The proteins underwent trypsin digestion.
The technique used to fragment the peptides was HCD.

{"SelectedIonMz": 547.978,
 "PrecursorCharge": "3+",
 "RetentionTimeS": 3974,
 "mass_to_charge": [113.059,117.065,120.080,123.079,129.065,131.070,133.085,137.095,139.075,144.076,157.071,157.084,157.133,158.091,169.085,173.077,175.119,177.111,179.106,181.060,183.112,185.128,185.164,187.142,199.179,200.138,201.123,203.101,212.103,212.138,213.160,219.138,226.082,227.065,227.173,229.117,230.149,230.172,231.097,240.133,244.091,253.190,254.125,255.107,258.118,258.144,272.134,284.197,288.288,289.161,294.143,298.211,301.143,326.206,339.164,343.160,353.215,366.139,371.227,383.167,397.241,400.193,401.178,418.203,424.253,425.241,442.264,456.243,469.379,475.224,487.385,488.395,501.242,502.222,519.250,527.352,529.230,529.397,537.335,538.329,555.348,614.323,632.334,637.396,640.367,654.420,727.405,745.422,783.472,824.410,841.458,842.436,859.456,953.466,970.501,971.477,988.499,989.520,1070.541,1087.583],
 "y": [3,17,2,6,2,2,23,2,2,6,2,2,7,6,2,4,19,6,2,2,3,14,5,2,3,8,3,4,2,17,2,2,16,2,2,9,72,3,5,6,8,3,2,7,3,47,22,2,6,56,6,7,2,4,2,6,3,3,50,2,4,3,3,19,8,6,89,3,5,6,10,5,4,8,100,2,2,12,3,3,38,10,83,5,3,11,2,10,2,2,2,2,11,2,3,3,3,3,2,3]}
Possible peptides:
1. [Carbamidomethyl]-SLLAIVENLLTENR | moderate, 75%
2. something unlisted | very low, 25%
Matched peaks:
mz,ion
175.119,y_1
289.161,y_2
418.203,y_3
519.250,y_4
632.334,y_5
745.422,y_6
859.456,y_7
988.499,y_8
258.144,b_2
371.227,b_3
442.264,b_4
555.348,b_5
654.420,b_6
158.091,y_1-NH3
272.134,y_2-NH3
400.193,y_3-H2O
401.178,y_3-NH3
501.242,y_4-H2O
502.222,y_4-NH3
614.323,y_5-H2O
727.405,y_6-H2O
841.458,y_7-H2O
842.436,y_7-NH3
970.501,y_8-H2O
971.477,y_8-NH3
1070.541,y_9-NH3
240.133,b_2-H2O
353.215,b_3-H2O
424.253,b_4-H2O
537.335,b_5-H2O
117.065,a_1
230.149,a_2
527.352,a_5
157.133,int(LA-CO)
185.128,int(LA)
185.164,int(IV-CO)
199.179,int(LL-CO)
201.123,int(VE-CO)
203.101,int(TE-CO)
213.160,int(IV)
226.082,int(EN-H2O)
227.173,int(LL)
229.117,int(VE)
231.097,int(TE)
244.091,int(EN)
284.197,int(AIV)
298.211,int(LLA)
343.160,int(VEN)
456.243,int(IVEN)